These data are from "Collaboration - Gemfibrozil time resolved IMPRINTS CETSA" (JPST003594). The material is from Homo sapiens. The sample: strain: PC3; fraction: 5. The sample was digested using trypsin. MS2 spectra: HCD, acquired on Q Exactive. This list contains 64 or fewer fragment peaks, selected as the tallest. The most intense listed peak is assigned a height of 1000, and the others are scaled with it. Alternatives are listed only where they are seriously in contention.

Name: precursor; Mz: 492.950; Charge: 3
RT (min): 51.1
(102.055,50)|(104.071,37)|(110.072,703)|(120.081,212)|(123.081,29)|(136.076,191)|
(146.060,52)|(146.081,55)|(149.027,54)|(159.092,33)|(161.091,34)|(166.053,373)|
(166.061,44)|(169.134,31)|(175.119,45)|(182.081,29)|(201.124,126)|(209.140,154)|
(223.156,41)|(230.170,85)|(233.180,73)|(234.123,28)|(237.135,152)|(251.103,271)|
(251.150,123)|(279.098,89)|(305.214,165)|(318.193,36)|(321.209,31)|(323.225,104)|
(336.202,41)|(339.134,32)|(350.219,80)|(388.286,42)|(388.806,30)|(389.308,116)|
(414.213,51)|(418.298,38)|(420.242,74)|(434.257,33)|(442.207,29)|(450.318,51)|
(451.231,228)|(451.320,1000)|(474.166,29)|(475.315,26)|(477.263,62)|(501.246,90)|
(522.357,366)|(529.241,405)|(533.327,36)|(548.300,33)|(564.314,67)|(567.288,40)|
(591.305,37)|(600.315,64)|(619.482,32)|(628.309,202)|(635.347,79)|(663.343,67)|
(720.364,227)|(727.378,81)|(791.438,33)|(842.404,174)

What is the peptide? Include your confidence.
* DYIHVVDLAK[TMTpro]: 99%

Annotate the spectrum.
110.072 → imm(H)
136.076 → imm(Y)
209.140 → int. HV-CO
223.156 → int. IH-CO
237.135 → int. HV
251.103 → a2
251.150 → int. IH
279.098 → b2
305.214 → cleaved tag
336.202 → int. HVV
350.219 → int. IHV
414.213 → int. YIH
451.231 → int. HVVD
451.320 → y1
501.246 → a4
522.357 → y2
529.241 → b4
600.315 → a5
628.309 → b5
727.378 → b6
842.404 → b7

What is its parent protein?
UDP-glucose 4-epimerase (GALE, Q14376), residues 240 to 249.

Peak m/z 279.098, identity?
It is b2 at m/z 279.098: the first 2 residues (DY), charge 1+.

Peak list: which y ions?
y1 and y2.